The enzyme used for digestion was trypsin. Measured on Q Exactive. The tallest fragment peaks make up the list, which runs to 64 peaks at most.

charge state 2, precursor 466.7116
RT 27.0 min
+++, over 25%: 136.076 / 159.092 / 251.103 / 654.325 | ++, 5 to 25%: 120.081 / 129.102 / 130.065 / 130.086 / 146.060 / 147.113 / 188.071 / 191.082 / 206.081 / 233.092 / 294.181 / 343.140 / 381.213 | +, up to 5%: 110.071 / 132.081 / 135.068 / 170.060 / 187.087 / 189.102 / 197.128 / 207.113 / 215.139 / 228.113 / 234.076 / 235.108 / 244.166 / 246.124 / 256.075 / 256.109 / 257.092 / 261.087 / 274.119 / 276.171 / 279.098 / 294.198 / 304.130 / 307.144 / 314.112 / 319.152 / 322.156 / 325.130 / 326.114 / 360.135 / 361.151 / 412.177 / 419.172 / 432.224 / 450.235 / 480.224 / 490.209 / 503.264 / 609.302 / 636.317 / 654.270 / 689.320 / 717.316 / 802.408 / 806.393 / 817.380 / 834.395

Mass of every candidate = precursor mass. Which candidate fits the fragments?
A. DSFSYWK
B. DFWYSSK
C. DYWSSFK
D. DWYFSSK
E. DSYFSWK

Best fit: C
Matched ions (b and y): 2 for A, 2 for B, 6 for C, 2 for D and 2 for E.

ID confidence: 95%
What each peak is:
120.081  imm. F
129.102  y1-H2O
130.086  y1-NH3
136.076  imm. Y
147.113  y1
159.092  imm. W
207.113  internal SF-CO
235.108  internal SF
246.124  internal WS-CO
251.103  a2
256.109  internal WS-H2O
261.087  b2-H2O
274.119  internal WS
276.171  y2-H2O
279.098  b2
294.181  y2
319.152  y5-NH3^2+
343.140  internal WSS-H2O
361.151  internal WSS
381.213  y3
450.235  y4-H2O
636.317  y5-H2O
654.325  y5
817.380  y6